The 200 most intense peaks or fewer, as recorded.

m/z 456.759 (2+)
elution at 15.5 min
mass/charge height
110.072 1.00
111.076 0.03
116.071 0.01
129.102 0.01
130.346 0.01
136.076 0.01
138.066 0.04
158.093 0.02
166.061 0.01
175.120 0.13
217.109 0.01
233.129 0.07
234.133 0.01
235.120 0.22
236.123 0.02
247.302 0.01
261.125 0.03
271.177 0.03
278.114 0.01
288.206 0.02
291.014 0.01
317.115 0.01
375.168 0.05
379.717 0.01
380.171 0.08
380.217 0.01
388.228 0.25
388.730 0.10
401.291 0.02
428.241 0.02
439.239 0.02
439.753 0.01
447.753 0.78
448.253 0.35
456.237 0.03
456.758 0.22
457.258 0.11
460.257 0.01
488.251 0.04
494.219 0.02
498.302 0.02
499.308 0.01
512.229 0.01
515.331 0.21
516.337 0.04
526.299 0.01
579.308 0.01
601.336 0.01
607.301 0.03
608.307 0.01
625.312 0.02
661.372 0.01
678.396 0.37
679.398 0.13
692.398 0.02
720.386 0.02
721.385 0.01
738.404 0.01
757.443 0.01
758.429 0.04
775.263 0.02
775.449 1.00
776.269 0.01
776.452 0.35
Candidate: HPYNIIR (99%)
Bonds covered: 6 of 6 | Protein: Uncharacterized conserved protein, DUF1015 family (SAMN02745219_02445, A0A1M6IWM8) | Protein positions: 42-48 | Measured neutral mass: 911.503 Da | Order not shown by the fragments: none
What each peak is:
110.072  Imm-H
775.449  y6
447.753  parent-H2O²⁺
678.396  y5
776.452  y6 M+1
448.253  parent-H2O²⁺ M+1
388.228  y6²⁺
456.758  parent²⁺
235.120  b2
515.331  y4
175.120  y1
679.398  y5 M+1
457.258  parent²⁺ M+1
388.730  y6²⁺ M+1
380.171  b3-H2O
233.129  PY-CO internal
375.168  PYN internal
516.337  y4 M+1
488.251  PYNI internal
758.429  y6-NH3
111.076  Imm-H M+1
607.301  b5-H2O
261.125  PY internal
271.177  y2-NH3
720.386  b6-H2O
498.302  y4-NH3
401.291  y3
158.093  y1-NH3
236.123  b2 M+1
288.206  y2
494.219  b4-H2O
625.312  b5
601.336  PYNII internal
278.114  YN internal
608.307  b5-H2O M+1
661.372  y5-NH3
234.133  PY-CO internal M+1
136.076  Imm-Y
721.385  b6-H2O M+1
512.229  b4
379.717  y6-NH3²⁺
499.308  y4-NH3 M+1
217.109  b2-H2O
380.217  y6-NH3²⁺ M+1

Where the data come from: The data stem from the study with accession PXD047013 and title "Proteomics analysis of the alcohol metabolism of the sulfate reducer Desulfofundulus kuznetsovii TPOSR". The analysed material came from Desulfofundulus sp. TPOSR. Experimental condition: strain: TPOSR (DSM 110707); genome: GCF_011393055.1; material: cells; treatment: lactate (20 mM) as electron donor; time: mid-exponential phase. The enzyme used for digestion was trypsin. The mass spectrometer used was Orbitrap Exploris 480, with HCD as the fragmentation method.